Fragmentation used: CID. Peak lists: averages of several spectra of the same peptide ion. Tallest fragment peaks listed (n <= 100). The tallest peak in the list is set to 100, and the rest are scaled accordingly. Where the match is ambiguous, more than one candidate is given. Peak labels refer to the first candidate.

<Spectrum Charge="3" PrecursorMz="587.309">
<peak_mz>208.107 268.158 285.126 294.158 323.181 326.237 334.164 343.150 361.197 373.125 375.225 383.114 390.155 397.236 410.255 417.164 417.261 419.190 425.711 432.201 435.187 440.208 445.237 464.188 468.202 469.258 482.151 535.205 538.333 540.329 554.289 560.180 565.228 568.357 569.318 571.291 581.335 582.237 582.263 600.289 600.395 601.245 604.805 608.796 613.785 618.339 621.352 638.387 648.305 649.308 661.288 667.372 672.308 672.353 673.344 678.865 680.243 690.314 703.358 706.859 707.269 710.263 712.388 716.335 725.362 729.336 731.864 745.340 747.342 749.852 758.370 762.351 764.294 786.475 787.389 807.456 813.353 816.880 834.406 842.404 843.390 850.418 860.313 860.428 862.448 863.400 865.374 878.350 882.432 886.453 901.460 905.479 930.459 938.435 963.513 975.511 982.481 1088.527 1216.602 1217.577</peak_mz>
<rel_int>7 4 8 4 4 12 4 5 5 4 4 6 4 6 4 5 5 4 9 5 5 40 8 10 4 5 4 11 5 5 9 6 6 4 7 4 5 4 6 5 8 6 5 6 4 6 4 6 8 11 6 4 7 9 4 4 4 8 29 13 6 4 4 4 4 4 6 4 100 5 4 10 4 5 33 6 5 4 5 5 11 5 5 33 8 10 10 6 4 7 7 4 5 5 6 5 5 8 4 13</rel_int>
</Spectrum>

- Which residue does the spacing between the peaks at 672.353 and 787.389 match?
  Peak-to-peak difference 115.036; matches aspartate (D), residue mass 115.027.

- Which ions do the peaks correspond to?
  y7 at 747.342 | int PVQD at 440.208 | b7 at 787.389 | y8 at 860.428 | y13 2+ at 706.859 | y8-NH3 at 843.390 | b6 at 672.353 | y6 at 690.314 | b4 at 445.237 | y10 at 1088.527 | y6-H2O at 672.308 | y11 2+ at 608.796 | y11-NH3 2+ at 600.289 | y8-H2O at 842.404 | y11 at 1216.602 | int GGEE at 373.125 | y7-H2O at 729.336 | y3 at 375.225

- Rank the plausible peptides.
  AYLPVQDLLGGEEIDK 99%

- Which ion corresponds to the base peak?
  The ion y7 gives the peak at m/z 747.342; it corresponds to the last 7 residues (GGEEIDK), charge 1+.

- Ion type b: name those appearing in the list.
  b4, b6 and b7.